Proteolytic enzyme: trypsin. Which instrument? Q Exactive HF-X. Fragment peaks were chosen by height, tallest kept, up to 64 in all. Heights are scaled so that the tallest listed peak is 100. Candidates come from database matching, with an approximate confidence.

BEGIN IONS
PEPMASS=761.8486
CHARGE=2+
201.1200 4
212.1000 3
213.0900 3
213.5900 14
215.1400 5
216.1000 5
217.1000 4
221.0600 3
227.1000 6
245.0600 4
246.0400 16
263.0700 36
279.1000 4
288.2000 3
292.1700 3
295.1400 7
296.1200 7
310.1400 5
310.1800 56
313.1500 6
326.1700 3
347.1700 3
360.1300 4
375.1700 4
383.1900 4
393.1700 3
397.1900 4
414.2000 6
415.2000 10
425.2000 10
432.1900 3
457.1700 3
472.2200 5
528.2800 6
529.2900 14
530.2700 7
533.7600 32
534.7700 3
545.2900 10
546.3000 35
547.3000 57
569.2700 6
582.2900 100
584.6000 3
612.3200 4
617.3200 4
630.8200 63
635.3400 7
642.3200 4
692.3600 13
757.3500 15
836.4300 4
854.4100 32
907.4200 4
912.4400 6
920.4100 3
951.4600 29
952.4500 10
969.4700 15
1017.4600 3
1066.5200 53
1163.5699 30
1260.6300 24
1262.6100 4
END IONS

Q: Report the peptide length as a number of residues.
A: The peptide is 14 residues long.

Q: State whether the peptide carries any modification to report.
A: Yes, specifically oxidation on M2.

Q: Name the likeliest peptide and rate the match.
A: DM[+15.9949]PPPGGYGPIDYK - 99%

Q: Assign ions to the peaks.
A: b2-H2O+ = 245.0600; b2+ = 263.0700; int. DY = 279.1000; y2+ = 310.1800; int. PID = 326.1700; int. GPID = 383.1900; y3+ = 425.2000; int. PGGYG = 432.1900; b4+ = 457.1700; int. PPGGY = 472.2200; y10++ = 533.7600; int. PPPGGY = 569.2700; y11++ = 582.2900; y5-H2O+ = 617.3200; y12++ = 630.8200; y5+ = 635.3400; y6+ = 692.3600; y8+ = 912.4400; y9-H2O+ = 951.4600; y9-NH3+ = 952.4500; y9+ = 969.4700; y10+ = 1066.5200; y11+ = 1163.5699; y12+ = 1260.6300

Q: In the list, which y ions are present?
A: y2, y3, y5, y6, y8, y9, y10, y11 and y12.

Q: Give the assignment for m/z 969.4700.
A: Peak m/z 969.4700 -> y9+: the last 9 residues (GGYGPIDYK), charge 1+.